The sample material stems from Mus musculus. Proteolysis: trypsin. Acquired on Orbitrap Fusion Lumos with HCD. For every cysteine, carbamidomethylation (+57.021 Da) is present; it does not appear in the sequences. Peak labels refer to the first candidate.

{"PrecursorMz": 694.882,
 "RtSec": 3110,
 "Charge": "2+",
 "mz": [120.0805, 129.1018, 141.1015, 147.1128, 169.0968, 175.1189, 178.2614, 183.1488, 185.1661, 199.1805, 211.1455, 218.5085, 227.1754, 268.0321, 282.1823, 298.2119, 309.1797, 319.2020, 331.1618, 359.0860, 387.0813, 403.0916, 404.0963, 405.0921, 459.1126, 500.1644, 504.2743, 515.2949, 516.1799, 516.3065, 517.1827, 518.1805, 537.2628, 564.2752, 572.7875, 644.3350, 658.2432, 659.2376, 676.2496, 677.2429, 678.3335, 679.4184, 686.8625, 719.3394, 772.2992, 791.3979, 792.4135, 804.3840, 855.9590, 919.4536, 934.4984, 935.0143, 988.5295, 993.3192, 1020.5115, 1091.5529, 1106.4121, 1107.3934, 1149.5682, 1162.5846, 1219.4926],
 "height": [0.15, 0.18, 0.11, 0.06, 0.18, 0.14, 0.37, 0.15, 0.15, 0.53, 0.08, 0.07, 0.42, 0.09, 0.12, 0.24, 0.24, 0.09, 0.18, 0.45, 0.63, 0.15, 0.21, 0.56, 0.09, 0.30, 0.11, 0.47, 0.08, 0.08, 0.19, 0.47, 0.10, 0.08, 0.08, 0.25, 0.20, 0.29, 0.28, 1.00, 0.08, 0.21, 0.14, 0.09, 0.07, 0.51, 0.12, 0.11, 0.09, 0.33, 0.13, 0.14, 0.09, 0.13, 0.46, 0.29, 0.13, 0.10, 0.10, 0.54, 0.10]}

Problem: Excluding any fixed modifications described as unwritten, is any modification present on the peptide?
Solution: Nope.

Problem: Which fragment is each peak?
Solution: 120.0805: imm(F); 175.1189: y1; 199.1805: a2; 227.1754: b2; 298.2119: b3; 515.2949: y5; 572.7875: y11-H2O^2+; 644.3350: y6; 791.3979: y7; 919.4536: y8; 1020.5115: y9; 1091.5529: y10; 1162.5846: y11

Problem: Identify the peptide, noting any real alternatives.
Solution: ILAATQFEPTAAR - 99%